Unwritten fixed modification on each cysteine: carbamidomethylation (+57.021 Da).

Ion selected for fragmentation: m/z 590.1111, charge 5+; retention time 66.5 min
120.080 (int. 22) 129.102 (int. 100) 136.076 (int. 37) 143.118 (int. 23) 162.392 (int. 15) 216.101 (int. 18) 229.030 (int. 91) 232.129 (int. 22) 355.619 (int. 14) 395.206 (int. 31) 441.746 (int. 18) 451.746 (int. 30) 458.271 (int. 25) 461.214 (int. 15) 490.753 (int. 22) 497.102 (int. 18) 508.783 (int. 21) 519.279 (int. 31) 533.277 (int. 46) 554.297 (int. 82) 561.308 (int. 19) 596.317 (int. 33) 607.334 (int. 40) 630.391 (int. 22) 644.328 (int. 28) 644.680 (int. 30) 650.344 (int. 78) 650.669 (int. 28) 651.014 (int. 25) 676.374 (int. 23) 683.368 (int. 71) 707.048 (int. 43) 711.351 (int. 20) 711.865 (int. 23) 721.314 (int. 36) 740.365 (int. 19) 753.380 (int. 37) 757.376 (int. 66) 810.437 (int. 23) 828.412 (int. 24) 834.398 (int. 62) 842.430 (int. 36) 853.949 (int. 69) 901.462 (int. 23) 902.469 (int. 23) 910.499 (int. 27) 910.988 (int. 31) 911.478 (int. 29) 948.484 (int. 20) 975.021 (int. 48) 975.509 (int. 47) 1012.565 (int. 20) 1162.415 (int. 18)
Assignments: y5 at 630.391, y7(2+) +HD at 441.746, y9(2+) +PQ at 554.297, y13(2+) at 810.437, y14(2+) +S at 853.949, y15(2+) +L at 910.499, y15(3+) at 607.334, y16(2+) +E at 975.021, y16(3+) at 650.344, y17(3+) +V at 683.368, y18(3+) +A at 707.048, b6 at 757.376, b7 +A at 828.412, y1-18 at 129.102, b9-18(2+) at 490.753, b16-18(2+) at 911.478
Candidate sequences:
#1 KEIEQEAAVELSQLRDPQHDLDRVK, 0.90
Modified residues: none
Chemical formula: C125H208N38O44
Precursor error: -0.5 ppm
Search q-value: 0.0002
From protein: Cytochrome b-c1 complex subunit Rieske, mitochondrial (UQCRFS1, P47985)
Location: 182-206
Neutral mass: 2945.519 Da
Order not shown by the fragments: K1-E6, Q13-D16, P17-Q18, H19-D20, L21-K25

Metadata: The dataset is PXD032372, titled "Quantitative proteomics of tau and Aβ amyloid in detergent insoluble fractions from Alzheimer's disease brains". Source organism: Homo sapiens. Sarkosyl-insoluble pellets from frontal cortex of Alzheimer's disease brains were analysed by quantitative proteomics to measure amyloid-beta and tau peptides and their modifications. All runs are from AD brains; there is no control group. The sample: material: frontal cortex; clinical group: Alzheimer's disease. Protease used: Lys-N. The mass spectrometer used was Orbitrap Eclipse, with HCD as the fragmentation method.